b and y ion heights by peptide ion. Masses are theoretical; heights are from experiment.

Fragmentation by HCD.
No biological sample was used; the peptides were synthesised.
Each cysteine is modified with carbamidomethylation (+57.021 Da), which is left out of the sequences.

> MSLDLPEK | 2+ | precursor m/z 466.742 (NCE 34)
373.208/100.0(y3+) 147.113/39.4(y1+)
801.435/34.2(y7+) 486.292/27.2(y4+)
601.319/15.9(y5+) 219.080/12.9(b2+)
714.403/12.3(y6+) 276.155/11.3(y2+)

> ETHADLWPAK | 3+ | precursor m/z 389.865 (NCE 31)
315.203/100.0(y3+) 147.113/52.3(y1+)
218.150/34.4(y2+) 158.105/33.6(y3++)
667.305/21.1(b6+) 554.221/15.0(b5+)
501.282/10.0(y4+) 469.248/6.5(y8++)
251.145/4.3(y4++) 439.194/2.7(b4+)
368.156/2.3(b3+) 519.772/1.7(y9++)
853.384/1.5(b7+) 614.366/1.3(y5+)
231.098/1.3(b2+) 427.196/0.7(b7++)
334.156/0.6(b6++) 800.430/0.1(y7+)

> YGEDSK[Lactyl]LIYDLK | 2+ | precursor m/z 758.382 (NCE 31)
221.092/100.0(b2+) 147.113/88.7(y1+)
260.197/85.0(y2+) 538.287/62.1(y4+)
764.455/54.3(y6+) 651.371/52.8(y5+)
1166.630/39.2(y9+) 964.571/33.8(y7+)
465.162/29.7(b4+) 1051.603/28.9(y8+)
1352.694/23.9(y11+) 978.478/13.3(b8+)
433.201/8.5(b7++) 1295.673/8.1(y10+)
676.851/5.6(y11++) 552.194/4.5(b5+)
1141.541/3.8(b9+) 865.394/3.6(b7+)
1256.568/2.4(b10+) 1369.652/2.3(b11+)
752.310/0.9(b6+)

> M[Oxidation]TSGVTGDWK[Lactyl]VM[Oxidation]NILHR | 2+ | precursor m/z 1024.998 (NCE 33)
175.119/100.0(y1+) 249.090/61.6(b2+)
425.262/49.0(y3+) 1557.784/43.8(y12+)
312.178/36.9(y2+) 1456.737/33.8(y11+)
898.493/32.7(y7+) 799.424/31.4(y6+)
1284.688/30.2(y9+) 652.389/26.5(y5+)
1098.609/21.8(y8+) 393.144/18.7(b4+)
492.212/15.2(b5+) 538.346/13.8(y4+)
1399.715/10.9(y10+) 779.396/9.0(y12++)
900.957/8.1(y15++) 336.122/6.4(b3+)
857.441/5.0(y14++) 593.260/4.6(b6+)
1713.874/4.4(y14+) 642.848/4.0(y9++)
765.308/3.6(b8+)

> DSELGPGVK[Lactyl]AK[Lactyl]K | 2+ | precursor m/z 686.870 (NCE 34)
928.546/100.0(y8+) 871.525/72.4(y7+)
436.266/43.5(y7++) 332.109/34.0(b3+)
618.382/29.2(y4+) 147.113/27.6(y1+)
418.266/21.8(y3+) 1041.630/21.0(y9+)
347.229/19.9(y2+) 774.472/16.8(y6+)
203.066/14.1(b2+) 464.777/12.6(y8++)
717.451/8.3(y5+) 502.214/4.4(b5+)
445.193/3.5(b4+)

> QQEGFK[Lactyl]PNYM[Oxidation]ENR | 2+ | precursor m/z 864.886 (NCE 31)
939.399/100.0(y7+) 1139.515/18.6(y8+)
175.119/18.3(y1+) 1343.605/15.3(y10+)
257.124/13.6(b2+) 570.261/9.4(y8++)
289.162/8.6(y2+) 1472.647/8.4(y11+)
728.303/7.3(y5+) 565.240/5.9(y4+)
386.167/5.8(b3+) 590.257/5.0(b5+)
418.204/4.6(y3+) 842.346/4.0(y6+)
501.238/2.9(b8++) 470.203/2.5(y7++)
443.188/2.4(b4+) 790.373/1.6(b6+)
1286.583/1.2(y9+) 800.857/0.9(y12++)
656.287/0.6(b10++) 1001.469/0.5(b8+)
672.306/0.4(y10++) 444.217/0.3(b7++)
1164.532/0.3(b9+)

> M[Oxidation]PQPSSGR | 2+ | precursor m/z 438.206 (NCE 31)
503.257/100.0(y5+) 406.204/64.0(y4+)
728.369/14.8(y7+) 245.095/13.8(b2+)
631.316/12.2(y6+) 364.688/11.1(y7++)
373.154/9.6(b3+) 252.132/8.6(y5++)
175.119/5.2(y1+) 232.140/3.6(y2+)
319.172/3.4(y3+) 203.606/2.5(y4++)
316.162/0.4(y6++)

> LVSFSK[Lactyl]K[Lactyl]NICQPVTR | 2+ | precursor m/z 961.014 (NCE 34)
472.288/100.0(y4+) 213.160/29.3(b2+)
175.119/25.6(y1+) 600.346/20.9(y5+)
300.192/20.7(b3+) 276.167/19.5(y2+)
375.235/6.9(y3+) 734.408/4.0(b6+)